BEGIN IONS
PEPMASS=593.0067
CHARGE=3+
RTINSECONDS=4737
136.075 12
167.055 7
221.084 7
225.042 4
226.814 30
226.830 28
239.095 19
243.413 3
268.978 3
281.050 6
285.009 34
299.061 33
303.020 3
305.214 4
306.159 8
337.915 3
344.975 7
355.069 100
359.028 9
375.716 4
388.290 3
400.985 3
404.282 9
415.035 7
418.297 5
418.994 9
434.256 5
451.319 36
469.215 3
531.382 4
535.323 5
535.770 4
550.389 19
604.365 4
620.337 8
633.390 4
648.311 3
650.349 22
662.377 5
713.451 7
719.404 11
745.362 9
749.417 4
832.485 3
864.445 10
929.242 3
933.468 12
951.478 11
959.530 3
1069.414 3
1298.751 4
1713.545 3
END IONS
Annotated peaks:
y1	451.32
y2	550.39
y3	713.45
b1	404.28
b2	535.32
b3	650.35
b4	749.42
b5	864.45
b6	951.48
b6-H2O	933.47
immonium Y	136.08
whole tag	305.21
Top candidate: [TMTpro]-VMDVDSLYVK[TMTpro] (prob. 99%)
Modified residues: a TMTpro tag on the N-terminus and a TMTpro tag on K10 | Molecular formula: C68[13C]14H135N13[15N]4O23S | Theoretical neutral mass: 1775.9989 Da | Matched intensity: 27% | Cleavages seen: 9 of 9 | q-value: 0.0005 | From protein: Large ribosomal subunit protein uL22 (rplV, Q6MJ19) | Organism: Bdellovibrio bacteriovorus

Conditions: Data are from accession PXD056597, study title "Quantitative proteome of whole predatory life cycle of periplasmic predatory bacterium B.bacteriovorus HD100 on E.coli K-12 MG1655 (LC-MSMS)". Sample species: Bdellovibrio bacteriovorus HD100. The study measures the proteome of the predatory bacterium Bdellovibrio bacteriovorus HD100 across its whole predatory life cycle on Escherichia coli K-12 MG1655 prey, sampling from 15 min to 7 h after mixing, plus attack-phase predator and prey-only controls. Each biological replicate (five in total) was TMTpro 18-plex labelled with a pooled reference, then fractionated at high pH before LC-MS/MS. Sample details: strain: HD100 and K-12 MG1655; material: cell pellet; genotype: wild type; medium: Ca/HEPES buffer. The peptides come from proteins digested with trypsin. Spectrometer: Orbitrap Fusion Lumos.